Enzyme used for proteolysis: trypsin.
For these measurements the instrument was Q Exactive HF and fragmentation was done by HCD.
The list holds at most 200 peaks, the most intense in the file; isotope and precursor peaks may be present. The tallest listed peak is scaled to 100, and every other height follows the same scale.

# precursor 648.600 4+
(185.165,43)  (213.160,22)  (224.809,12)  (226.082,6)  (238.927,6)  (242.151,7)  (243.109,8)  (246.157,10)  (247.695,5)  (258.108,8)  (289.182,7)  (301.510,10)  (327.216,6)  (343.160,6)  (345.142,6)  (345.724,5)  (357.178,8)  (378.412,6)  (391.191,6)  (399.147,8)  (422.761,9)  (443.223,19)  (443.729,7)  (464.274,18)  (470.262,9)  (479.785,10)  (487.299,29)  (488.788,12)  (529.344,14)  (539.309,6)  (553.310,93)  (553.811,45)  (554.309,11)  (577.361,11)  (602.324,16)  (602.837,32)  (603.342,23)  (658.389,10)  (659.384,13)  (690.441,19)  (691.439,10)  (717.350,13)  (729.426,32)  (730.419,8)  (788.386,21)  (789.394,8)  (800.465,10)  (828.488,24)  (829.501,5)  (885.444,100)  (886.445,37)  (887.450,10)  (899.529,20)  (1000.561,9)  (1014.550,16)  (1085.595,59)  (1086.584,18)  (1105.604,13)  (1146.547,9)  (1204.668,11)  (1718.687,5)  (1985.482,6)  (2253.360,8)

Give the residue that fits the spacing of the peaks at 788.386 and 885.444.
The residue matching the gap of 97.058 is proline (P), residue mass 97.053.

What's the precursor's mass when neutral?
Take the m/z, subtract 1.00728, multiply what remains by 4, and you get 2590.371 Da.

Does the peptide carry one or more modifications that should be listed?
No modifications to list.

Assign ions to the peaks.
mz,ion
885.444,y8
553.310,b10^2
553.811,b10^2 M+1
886.445,y8 M+1
602.837,b11^2
487.299,y4
603.342,b11^2 M+1
788.386,y7
443.223,y8^2
690.441,b6
464.274,b4
602.324,y5
659.384,b12^2
1105.604,b10
717.350,y6
488.788,b9^2
1204.668,b11
554.309,b10^2 M+2
577.361,b5
246.157,y2
479.785,b9-18^2
887.450,y8 M+2
691.439,b6 M+1
422.761,b8-18^2
1146.547,y10
357.178,DLQ internal
789.394,y7 M+1
243.109,QN internal
443.729,y8^2 M+1
289.182,b5^2
242.151,LQ internal
327.216,b3
345.142,TNE internal
343.160,NEV internal
345.724,b6^2

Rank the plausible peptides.
#1 RVAHLIATNEVLQNFPADDLQAR - 99%
Apparently also in the isolation window: VIADAVAEGLIAR (2+, m/z 649.38): b2 213.160, b5 470.262, y5 529.344, y6 658.389, y7 729.426, y8 828.488, y9 899.529, y11 1085.595